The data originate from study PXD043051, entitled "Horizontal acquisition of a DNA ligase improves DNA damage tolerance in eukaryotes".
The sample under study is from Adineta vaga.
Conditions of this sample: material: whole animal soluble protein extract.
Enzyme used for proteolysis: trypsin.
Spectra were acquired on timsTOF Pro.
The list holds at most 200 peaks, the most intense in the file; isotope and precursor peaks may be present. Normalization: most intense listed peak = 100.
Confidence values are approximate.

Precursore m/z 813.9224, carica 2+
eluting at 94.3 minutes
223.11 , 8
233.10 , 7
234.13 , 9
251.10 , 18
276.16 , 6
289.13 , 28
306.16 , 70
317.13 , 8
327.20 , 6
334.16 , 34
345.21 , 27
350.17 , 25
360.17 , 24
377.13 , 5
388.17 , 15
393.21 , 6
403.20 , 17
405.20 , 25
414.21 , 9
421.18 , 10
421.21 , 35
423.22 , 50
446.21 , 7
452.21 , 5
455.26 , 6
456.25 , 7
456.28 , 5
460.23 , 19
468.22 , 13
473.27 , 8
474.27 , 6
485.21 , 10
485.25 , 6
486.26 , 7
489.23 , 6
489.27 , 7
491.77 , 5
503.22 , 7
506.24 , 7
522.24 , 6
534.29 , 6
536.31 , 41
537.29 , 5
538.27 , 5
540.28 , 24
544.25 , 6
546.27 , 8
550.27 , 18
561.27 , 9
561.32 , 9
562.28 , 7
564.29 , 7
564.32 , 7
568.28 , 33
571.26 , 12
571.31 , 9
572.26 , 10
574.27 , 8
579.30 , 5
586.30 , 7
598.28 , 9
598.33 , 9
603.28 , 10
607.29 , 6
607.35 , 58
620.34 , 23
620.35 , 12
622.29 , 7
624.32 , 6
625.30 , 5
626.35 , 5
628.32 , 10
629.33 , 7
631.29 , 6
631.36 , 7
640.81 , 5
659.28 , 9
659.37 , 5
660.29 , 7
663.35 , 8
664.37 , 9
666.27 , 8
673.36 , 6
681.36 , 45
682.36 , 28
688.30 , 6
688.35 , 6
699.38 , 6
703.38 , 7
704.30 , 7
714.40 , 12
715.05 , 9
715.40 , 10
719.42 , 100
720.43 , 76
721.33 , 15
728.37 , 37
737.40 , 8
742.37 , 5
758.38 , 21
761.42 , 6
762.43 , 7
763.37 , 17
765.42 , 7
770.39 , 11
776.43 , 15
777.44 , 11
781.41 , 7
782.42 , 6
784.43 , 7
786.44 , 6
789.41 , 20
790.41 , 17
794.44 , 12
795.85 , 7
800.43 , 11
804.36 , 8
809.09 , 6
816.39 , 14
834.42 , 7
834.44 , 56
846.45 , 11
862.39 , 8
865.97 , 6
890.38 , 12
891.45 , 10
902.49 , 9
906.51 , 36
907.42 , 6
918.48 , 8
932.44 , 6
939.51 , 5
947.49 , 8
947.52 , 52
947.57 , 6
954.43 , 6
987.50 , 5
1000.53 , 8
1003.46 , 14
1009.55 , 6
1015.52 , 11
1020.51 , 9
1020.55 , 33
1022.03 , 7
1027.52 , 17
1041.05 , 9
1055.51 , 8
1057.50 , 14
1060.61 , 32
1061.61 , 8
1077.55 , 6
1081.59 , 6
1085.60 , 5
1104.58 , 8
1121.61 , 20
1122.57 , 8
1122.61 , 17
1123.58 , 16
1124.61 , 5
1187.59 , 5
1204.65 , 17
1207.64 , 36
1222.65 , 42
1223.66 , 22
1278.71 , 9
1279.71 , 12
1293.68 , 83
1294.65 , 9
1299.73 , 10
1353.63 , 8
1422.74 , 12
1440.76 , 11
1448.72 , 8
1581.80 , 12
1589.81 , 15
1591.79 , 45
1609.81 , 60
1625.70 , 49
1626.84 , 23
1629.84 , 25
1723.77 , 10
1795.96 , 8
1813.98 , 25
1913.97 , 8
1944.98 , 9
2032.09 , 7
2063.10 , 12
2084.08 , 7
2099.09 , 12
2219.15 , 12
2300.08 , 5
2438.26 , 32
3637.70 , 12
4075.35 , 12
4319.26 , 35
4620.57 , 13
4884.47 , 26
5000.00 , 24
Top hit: WFATTNWIAIFEK 99%
Mods: none | Theoretical neutral mass: 1625.8242 Da | Mass error: +3.7 ppm | Share of listed intensity explained: 25% | Observed mass: 1625.830 Da | Residues the ladder does not order: E12-K13
Peak assignments: 1293.68 (y11), 306.16 (a2), 607.35 (y5), 423.22 (y3), 1222.65 (y10), 536.31 (y4), 906.51 (y7), 421.21 (int(FATT)), 334.16 (b2), 1020.55 (y8), 405.20 (b3), 1626.84 (prec), 1223.66 (y10 iso1), 1121.61 (y9), 1122.61 (y9 iso1), 1204.65 (y10-H2O), 721.33 (b6), 1003.46 (b8-NH3), 890.38 (b7-NH3), 1422.74 (y12-H2O), 1440.76 (y12), 414.21 (int(NWI)), 1020.51 (b8), 1104.58 (y9-NH3), 704.30 (b6-NH3), 506.24 (b4), 607.29 (b5), 907.42 (b7), 485.25 (int(NWIA)), 276.16 (y2), 1187.59 (b10-NH3), 579.30 (a5)